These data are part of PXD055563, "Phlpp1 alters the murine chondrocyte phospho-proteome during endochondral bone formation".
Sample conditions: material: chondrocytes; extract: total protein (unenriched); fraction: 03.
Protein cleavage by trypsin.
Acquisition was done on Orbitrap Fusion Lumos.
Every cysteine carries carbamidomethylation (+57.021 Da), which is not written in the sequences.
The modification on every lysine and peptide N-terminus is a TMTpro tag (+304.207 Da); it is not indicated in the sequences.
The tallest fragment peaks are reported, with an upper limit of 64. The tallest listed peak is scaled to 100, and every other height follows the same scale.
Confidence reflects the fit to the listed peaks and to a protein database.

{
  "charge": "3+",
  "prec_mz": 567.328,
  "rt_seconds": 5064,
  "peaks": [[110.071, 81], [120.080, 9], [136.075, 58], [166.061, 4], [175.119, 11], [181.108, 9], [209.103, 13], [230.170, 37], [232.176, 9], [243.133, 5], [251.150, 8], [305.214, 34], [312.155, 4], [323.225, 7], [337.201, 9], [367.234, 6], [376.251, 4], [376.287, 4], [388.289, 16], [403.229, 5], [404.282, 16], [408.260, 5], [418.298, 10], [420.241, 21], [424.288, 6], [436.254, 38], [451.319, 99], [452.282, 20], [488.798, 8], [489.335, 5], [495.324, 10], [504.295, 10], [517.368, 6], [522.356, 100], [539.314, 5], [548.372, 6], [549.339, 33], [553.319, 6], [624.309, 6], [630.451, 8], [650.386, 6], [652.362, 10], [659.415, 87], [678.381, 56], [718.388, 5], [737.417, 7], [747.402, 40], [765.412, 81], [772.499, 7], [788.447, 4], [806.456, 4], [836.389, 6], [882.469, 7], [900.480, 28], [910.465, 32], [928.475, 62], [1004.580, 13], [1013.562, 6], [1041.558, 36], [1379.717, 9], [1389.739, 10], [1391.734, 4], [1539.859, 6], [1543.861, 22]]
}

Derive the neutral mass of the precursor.
1698.962 Da, the result of (m/z minus 1.00728) times 3.

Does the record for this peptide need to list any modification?
Negative.

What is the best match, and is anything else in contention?
1) MLESYLHAK (almost certain, 99%)

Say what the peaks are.
110.071 (imm H) | 136.075 (imm Y) | 181.108 (internal-HA-CO) | 209.103 (internal-HA) | 243.133 (internal-LE) | 251.150 (internal-LH) | 305.214 (cleaved tag) | 408.260 (a1) | 436.254 (b1) | 451.319 (y1) | 522.356 (y2) | 549.339 (b2) | 650.386 (a3) | 659.415 (y3) | 678.381 (b3) | 737.417 (a4) | 747.402 (b4-H2O) | 765.412 (b4) | 772.499 (y4) | 900.480 (a5) | 910.465 (b5-H2O) | 928.475 (b5) | 1004.580 (y6-H2O) | 1013.562 (a6) | 1041.558 (b6)

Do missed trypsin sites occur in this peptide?
No.

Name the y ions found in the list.
y1, y2, y3 and y4.